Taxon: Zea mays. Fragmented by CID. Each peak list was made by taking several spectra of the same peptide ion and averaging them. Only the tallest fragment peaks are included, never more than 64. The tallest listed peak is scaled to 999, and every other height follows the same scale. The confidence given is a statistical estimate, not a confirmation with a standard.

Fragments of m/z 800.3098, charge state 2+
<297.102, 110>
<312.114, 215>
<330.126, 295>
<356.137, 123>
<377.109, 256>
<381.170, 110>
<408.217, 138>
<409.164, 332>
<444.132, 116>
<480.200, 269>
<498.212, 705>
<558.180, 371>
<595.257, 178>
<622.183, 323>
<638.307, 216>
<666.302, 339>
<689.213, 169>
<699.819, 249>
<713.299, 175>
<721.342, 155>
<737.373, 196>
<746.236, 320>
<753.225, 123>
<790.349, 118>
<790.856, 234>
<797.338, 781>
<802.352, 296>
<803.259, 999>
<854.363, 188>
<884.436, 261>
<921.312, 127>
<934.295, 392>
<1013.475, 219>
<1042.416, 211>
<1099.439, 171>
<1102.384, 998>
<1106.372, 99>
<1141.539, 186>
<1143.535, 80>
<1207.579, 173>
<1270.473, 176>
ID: EEAPAPAMGGMGGM(ox)DY (99%)
PTMs: oxidation on M14; Molecular formula: C65H98N16O25S3; Calculated mass: 1598.6051 Da; Explained intensity: 70%; Species: Zea mays; Residues the ladder does not order: E1-A3, P4-A5, D15-Y16
Fragment ions: 297.102 (y2), 312.114 (b3-H2O), 330.126 (b3), 377.109 (internal GGM(ox)D), 409.164 (b4-H2O), 444.132 (y3), 480.200 (b5-H2O), 498.212 (b5), 558.180 (y5), 595.257 (b6), 638.307 (a7), 666.302 (b7), 689.213 (y6), 746.236 (y7), 797.338 (b8), 803.259 (y8), 854.363 (b9), 934.295 (y9), 1042.416 (b11), 1099.439 (b12), 1102.384 (y11), 1270.473 (y13)